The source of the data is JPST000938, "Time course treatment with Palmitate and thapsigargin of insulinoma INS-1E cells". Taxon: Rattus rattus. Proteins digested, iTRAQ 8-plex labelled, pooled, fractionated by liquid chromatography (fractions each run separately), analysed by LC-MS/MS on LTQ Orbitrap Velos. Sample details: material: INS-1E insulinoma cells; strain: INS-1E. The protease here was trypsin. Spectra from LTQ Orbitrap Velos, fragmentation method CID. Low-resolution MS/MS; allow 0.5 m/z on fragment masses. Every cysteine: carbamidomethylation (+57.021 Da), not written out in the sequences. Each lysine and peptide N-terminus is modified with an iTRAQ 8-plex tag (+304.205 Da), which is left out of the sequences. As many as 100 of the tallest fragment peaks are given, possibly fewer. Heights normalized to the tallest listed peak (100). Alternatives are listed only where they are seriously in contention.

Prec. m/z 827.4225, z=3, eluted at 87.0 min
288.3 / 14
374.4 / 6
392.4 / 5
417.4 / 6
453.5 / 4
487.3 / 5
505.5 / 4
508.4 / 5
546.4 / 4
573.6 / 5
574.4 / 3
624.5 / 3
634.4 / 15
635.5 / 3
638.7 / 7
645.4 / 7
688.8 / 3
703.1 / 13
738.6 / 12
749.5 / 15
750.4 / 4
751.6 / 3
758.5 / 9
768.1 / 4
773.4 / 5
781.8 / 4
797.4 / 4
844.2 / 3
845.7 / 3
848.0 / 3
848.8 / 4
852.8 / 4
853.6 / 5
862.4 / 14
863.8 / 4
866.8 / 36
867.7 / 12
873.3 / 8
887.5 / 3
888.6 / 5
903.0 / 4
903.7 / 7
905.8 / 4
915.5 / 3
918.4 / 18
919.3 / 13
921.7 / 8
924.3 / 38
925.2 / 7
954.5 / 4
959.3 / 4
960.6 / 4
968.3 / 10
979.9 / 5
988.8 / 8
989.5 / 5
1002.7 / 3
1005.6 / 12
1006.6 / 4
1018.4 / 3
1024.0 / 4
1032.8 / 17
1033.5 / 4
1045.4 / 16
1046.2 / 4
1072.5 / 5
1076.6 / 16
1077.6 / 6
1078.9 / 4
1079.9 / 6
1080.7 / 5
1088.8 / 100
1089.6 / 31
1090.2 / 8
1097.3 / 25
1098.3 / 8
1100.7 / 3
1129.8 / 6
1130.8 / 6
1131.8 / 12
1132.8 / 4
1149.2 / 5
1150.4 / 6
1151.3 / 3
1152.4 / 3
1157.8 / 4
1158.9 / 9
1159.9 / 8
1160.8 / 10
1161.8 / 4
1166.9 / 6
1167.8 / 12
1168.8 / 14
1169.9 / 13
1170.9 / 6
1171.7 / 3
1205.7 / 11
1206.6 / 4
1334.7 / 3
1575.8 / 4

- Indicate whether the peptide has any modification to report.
  Nope.

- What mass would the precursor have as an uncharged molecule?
  M = (m/z − 1.00728) × 3 = 2479.246 Da.

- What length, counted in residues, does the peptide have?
  18 residues in total.

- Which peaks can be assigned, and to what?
  924.3 is y15^2, 866.8 is y14^2, 1097.3 is b16^2, 918.4 is b13^2 or y7, 1032.8 is b15^2, 1045.4 is y17^2, 1076.6 is y9, 749.5 is b4, 634.4 is b3, 862.4 is b12^2, 288.3 is y2, 703.1 is b9^2, 738.6 is b10^2, 1005.6 is y8, 1205.7 is y10, 968.3 is b14^2, 758.5 is y6, 988.8 is y16^2, 645.4 is y5, 417.4 is y3, 1077.6 is y9+i, 487.3 is b2-H2O, 888.6 is b5-NH3, 392.4 is b1, 750.4 is b4+i, 505.5 is b2, 546.4 is y4, 1575.8 is y13, 1206.6 is y10+i, 1006.6 is y8+i, 635.5 is b3+i, 1334.7 is y11

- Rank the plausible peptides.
  SIEDRIQEEASCLVEELR
Estimated confidence: 0.99

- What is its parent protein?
  Cytochrome P450 2C55 (Cyp2c55, P33273, Rattus norvegicus), residues 140 to 157; number of other genes with the same peptide: 1.

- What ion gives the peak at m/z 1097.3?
  At m/z 1097.3 the ion is b16^2, which denotes the first 16 residues (SIEDRIQEEASCLVEE), charge 2+.

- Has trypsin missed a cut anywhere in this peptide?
  1 missed: after R5.

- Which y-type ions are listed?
  y2, y3, y4, y5, y6, y8, y9, y10, y11, y13, y14, y15, y16 and y17.